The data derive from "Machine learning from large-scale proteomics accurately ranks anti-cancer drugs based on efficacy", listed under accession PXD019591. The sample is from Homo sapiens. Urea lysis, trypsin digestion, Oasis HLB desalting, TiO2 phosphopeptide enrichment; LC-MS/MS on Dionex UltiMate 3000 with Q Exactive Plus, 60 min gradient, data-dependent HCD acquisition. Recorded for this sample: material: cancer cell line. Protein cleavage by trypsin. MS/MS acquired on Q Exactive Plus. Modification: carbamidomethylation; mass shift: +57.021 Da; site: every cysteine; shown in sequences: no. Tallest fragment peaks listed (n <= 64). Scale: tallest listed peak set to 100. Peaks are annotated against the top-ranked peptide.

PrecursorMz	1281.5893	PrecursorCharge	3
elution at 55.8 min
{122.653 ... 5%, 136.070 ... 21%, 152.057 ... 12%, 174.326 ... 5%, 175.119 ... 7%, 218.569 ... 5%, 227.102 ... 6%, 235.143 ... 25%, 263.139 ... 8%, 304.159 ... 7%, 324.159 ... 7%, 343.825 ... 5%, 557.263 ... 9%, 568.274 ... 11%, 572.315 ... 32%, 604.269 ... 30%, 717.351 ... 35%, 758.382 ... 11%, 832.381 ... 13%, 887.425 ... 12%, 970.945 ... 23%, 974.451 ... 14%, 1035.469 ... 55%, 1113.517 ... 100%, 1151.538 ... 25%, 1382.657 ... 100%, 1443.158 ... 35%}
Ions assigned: {"y(1) +R": 175.119, "y(5)": 572.315, "y(7) +GE": 758.382, "y(8) +E": 887.425, "y(10)(2+) +PE": 557.263, "y(13) +PAT": 1382.657, "b(2) +YV": 263.139, "b(5)-H2O": 568.274, "a(2)": 235.143, "internal EP": 227.102}
Possible sequences:
- YVEPPEMIGPMRPEQFSDEVEPATPEEGEPATQR [weak, 60%]
Observed mass: 3841.746 Da